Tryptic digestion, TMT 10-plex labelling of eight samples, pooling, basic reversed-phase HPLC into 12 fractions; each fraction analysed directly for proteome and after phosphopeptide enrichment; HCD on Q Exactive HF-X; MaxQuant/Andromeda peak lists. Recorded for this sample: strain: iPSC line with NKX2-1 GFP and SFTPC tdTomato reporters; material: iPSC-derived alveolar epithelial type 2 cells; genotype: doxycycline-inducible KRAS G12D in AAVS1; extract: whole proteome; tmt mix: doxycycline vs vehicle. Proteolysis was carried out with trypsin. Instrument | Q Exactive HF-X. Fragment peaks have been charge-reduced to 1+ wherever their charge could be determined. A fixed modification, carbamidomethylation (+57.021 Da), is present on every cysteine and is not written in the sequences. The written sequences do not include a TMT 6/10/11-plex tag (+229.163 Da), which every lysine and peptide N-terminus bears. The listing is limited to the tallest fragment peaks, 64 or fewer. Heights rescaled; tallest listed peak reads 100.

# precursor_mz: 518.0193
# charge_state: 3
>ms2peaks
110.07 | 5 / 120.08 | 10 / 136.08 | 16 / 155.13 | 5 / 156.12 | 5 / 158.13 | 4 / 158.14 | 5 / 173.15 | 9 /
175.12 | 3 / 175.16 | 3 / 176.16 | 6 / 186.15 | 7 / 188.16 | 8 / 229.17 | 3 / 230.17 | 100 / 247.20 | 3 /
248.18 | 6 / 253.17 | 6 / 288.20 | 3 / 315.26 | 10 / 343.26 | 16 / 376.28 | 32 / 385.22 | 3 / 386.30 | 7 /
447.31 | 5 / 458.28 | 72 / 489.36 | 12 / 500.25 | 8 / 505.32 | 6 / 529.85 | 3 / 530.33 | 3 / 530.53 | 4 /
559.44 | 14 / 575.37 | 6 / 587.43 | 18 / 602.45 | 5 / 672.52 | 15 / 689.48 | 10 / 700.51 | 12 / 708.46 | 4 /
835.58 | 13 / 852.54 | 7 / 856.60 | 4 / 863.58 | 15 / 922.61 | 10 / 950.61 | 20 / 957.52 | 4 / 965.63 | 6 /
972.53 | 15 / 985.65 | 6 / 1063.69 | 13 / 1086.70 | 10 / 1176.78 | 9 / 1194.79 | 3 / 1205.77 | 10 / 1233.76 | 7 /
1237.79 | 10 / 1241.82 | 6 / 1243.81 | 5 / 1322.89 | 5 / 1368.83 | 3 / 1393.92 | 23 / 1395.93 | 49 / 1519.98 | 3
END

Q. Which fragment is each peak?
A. y1 376.28 | y2 489.36 | y3 602.45 | y4 689.48 | y5 852.54 | y6 965.63 | b1 587.43 | b2 700.51 | b3 863.58 | b4 950.61 | b5 1063.69 | b6 1176.78 | a1 559.44 | a2 672.52 | a3 835.58 | a4 922.61 | imm(Y) 136.08 | cleaved tag 230.17

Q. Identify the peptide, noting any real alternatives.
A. KLYSLLK, probability 90%; KLYSILK, probability 10%

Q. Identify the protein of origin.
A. Polycomb protein SUZ12 (SUZ12, Q15022), residues 459 to 465; number of other genes with the same peptide: 1.

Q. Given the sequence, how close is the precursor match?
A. Since the calculated m/z is 518.0196, the error works out to -0.5 ppm.